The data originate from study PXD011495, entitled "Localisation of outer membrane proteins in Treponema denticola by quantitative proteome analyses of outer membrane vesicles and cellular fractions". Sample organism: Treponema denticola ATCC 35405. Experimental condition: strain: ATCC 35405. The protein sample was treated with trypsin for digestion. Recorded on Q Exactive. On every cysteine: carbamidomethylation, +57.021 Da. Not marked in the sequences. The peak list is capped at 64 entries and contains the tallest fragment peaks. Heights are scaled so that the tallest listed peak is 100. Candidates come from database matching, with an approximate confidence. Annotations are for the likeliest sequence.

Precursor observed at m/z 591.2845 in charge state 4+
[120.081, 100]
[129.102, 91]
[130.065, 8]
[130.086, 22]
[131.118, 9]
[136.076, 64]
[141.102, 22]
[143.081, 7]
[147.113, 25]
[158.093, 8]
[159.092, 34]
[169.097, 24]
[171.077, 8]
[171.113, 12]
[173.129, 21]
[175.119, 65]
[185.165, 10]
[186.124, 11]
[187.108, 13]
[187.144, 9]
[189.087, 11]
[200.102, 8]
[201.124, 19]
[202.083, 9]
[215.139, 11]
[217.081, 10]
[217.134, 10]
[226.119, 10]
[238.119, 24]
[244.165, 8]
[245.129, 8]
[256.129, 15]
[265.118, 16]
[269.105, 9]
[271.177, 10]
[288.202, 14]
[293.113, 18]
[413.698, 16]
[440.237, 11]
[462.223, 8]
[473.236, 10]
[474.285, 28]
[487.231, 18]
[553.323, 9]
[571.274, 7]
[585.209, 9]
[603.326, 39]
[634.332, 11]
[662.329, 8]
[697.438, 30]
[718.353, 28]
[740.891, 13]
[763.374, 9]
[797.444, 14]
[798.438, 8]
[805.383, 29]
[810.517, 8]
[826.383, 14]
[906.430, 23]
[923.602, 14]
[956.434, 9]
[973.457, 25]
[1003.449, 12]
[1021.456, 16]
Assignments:
mz,ion
175.119,y1 +R
288.202,y2 +I
474.285,y3 +W
603.326,y4 +E
718.353,y5 +D
805.383,y6 +S
906.430,y7 +T
1021.456,y8 +D
826.383,b7
413.698,b7²⁺
973.457,b8 +F
487.231,b8²⁺
571.274,b10²⁺ +PA
158.093,y1-NH3
271.177,y2-NH3
1003.449,y8-H2O
956.434,b8-NH3
662.329,b12-H2O²⁺
141.102,int(PA-CO)
169.097,int(PA)
171.077,int(TS-H2O)
173.129,int(SL-CO)
189.087,int(TS)
201.124,int(SL)
202.083,int(NS)
217.081,int(DT)
217.134,int(FP-CO)
238.119,int(PAS-H2O)
245.129,int(FP)
256.129,int(PAS)
269.105,int(MH)
120.081,immonium F
159.092,immonium W
Peptide matches:
  KIMHNSDFPASLDTSDEWIR, probability 0.99
Modified residues: none
Molecular formula: C103H156N28O34S
Error: +1.2 ppm
Backbone bonds with an ion: 11 of 19
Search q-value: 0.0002
Protein: Beta-ketoacyl-[acyl-carrier-protein] synthase III (fabH, Q73Q42)
Residues: 15-34
Species: Treponema denticola
Stretches of unproven order: K1-D7, P9-A10, S11-L12